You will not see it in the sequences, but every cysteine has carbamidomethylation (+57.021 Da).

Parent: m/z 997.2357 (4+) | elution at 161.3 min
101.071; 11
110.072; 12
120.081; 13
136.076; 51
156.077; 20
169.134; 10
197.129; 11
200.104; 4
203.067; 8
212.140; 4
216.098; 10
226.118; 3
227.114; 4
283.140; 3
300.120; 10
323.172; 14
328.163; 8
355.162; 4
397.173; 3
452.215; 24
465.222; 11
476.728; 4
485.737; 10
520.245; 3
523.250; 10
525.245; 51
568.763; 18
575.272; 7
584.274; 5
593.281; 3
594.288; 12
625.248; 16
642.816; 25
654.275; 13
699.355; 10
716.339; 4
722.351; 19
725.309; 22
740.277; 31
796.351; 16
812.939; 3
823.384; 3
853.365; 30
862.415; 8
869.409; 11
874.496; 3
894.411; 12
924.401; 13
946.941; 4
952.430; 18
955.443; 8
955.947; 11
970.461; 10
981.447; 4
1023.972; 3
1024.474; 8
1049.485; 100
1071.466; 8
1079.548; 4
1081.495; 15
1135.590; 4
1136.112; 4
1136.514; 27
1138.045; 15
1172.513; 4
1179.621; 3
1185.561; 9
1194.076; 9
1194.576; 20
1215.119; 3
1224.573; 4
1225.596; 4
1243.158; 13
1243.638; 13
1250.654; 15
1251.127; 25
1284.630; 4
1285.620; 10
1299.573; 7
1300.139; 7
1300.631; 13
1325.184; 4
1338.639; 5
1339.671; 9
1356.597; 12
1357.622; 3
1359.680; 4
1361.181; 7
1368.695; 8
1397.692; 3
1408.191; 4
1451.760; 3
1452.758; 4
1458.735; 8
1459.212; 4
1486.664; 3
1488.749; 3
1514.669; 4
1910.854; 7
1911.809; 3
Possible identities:
1. SDPPQEAAQFTSQVIILNHPGQISAGYSPVIDCHTAH (0.99)
Mods: only the fixed ones
Theoretical neutral mass: 3984.9065 Da
Intensity explained: 68%
Cleavages seen: 27 of 36
Order not shown by the fragments: S1-D2, Q5-E6, S12-Q13, I16-N18, P20-I23, S24-A25
Fragment matches: 101.07 = imm Q, 110.07 = imm H, 120.08 = imm F, 136.08 = imm Y, 156.08 = y1, 169.13 = int PV-28, 197.13 = int PV, 200.10 = int AQ, 203.07 = b2, 216.10 = int SQ, 226.12 = int PQ, 227.11 = y2, 283.14 = int PGQ, 300.12 = b3, 323.17 = int PPQ, 328.16 = y3, 355.16 = int PQE, 397.17 = b4, 452.22 = int PPQE, 465.22 = y4, 476.73 = y8^2+, 523.25 = int PPQEA, 525.25 = y9^2+, 568.76 = y10^2+, 594.29 = int PPQEAA, 625.25 = y5, 654.28 = b6, 725.31 = b7, 740.28 = y6, 796.35 = b8, 853.37 = y7, 869.41 = y16-18^2+, 924.40 = b9, 946.94 = y18-17^2+, 952.43 = y8, 955.44 = y18^2+, 955.95 = y18^2+ isotope, 1023.97 = y19^2+, 1049.49 = y9, 1071.47 = b10, 1136.51 = y10, 1172.51 = b11, 1185.56 = y22-17^2+, 1194.08 = y22^2+, 1194.58 = y22^2+ isotope, 1299.57 = y11, 1300.14 = y24^2+, 1300.63 = y24^2+ isotope, 1356.60 = y12, 1486.66 = b14, 1514.67 = y14

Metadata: The sample originates from Homo sapiens. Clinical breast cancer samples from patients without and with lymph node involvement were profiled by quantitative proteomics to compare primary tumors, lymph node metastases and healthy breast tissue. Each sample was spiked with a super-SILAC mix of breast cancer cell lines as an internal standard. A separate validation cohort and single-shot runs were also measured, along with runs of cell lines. The sample: strain: MCF7; material: cell line. Precursor fragmentation: HCD.